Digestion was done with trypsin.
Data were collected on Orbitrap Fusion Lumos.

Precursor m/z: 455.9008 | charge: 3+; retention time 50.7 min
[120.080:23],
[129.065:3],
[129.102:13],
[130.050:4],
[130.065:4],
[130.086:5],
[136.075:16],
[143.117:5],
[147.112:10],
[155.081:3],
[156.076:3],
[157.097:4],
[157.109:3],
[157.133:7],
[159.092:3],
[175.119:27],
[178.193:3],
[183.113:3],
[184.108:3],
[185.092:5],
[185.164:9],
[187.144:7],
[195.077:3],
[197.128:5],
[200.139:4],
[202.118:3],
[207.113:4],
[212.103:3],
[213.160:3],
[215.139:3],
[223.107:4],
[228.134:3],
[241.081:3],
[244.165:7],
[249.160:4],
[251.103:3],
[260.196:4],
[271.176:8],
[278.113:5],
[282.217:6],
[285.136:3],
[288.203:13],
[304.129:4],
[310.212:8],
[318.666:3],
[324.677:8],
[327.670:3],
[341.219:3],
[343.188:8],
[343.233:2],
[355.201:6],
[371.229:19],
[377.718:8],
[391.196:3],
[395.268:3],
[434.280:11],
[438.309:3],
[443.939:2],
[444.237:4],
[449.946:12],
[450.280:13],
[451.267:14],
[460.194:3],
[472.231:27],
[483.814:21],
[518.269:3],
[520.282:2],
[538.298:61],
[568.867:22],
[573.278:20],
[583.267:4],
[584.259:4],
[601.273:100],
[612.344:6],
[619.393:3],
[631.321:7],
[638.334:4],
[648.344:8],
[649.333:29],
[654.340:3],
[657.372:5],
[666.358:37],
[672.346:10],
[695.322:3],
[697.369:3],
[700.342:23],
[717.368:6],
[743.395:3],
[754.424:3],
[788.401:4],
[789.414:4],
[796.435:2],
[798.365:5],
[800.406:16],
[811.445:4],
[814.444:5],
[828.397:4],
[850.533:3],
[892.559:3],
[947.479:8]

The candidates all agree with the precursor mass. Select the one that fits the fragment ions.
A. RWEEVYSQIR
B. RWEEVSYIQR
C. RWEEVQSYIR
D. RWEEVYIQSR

Select C (RWEEVQSYIR).

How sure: 99%
Fragment annotation: 175.119 [y1+]; 288.203 [y2+]; 451.267 [y3+]; 538.298 [y4+]; 666.358 [y5+]; 343.188 [b2+]; 472.231 [b3+]; 601.273 [b4+]; 700.342 [b5+]; 828.397 [b6+]; 157.109 [y1-H2O+]; 271.176 [y2-NH3+]; 648.344 [y5-H2O+]; 649.333 [y5-NH3+]; 324.677 [y5-H2O++]; 583.267 [b4-H2O+]; 444.237 [a3+]; 573.278 [a4+]; 672.346 [a5+]; 800.406 [a6+]; 200.139 [int(VQ-CO)]; 223.107 [int(SY-CO)]; 228.134 [int(VQ)]; 251.103 [int(SY)]; 136.075 [imm. Y]; 159.092 [imm. W]